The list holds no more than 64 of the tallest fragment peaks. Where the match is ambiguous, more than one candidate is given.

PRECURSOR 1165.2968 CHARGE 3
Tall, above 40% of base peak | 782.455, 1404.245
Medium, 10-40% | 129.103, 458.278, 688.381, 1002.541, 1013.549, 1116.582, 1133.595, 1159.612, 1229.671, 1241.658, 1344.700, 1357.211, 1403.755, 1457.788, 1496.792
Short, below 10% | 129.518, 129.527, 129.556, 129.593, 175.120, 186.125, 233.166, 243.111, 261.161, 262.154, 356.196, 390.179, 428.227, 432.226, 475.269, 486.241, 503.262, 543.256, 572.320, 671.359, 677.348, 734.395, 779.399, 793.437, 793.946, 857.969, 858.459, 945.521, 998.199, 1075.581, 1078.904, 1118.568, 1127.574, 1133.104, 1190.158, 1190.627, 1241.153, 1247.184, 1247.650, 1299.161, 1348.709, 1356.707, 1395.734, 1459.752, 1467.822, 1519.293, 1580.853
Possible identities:
1. IFNGAGKPLDGGPEIIAEEKLDINGYPLNPVSR | very high
Molecular formula: C157H249N41O49
Calculated mass: 3492.8253 Da
Matched intensity: 59%
Backbone bonds with an ion: 20 of 32
Protein: A-type ATP synthase subunit B (atpB, Q6LYE6)
Organism: Methanococcus maripaludis
Peaks accounted for:
175.12	y_1
262.15	y_2
458.28	y_4
572.32	y_5
782.46	y_7
945.52	y_8
1002.54	y_9
1116.58	y_10
1229.67	y_11
1344.70	y_12
1457.79	y_13
793.44	y_14 2+
857.97	y_15 2+
1241.15	y_23 2+
1403.76	y_26 2+
261.16	b_2
432.23	b_4
503.26	b_5
688.38	b_7
1013.55	b_10
1127.57	b_12
677.35	b_14 2+
1075.58	b_21 2+
1133.10	b_22 2+
1356.71	b_26 2+
486.24	b_5-NH3
543.26	b_6-NH3
671.36	b_7-NH3
233.17	a_2
475.27	a_5
1159.61	parent-NH3 3+
186.13	GK internal
243.11	NGA internal
390.18	FNGA internal
1241.66	y_23 2+ M+1
1357.21	b_26 2+ M+1

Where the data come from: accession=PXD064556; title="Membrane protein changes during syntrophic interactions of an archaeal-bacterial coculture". Organisms in this study: Nitratidesulfovibrio vulgaris str. Hildenborough and Methanococcus maripaludis S2. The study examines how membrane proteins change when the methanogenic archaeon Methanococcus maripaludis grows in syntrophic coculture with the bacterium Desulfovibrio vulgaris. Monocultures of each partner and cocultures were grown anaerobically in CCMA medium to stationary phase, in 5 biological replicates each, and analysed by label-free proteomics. Experimental condition: material: whole cells; medium: CCMA medium, anaerobic, 37 °C; time: stationary phase. The proteins underwent trypsin digestion. The instrument was Orbitrap Exploris 480, and the fragmentation method was HCD.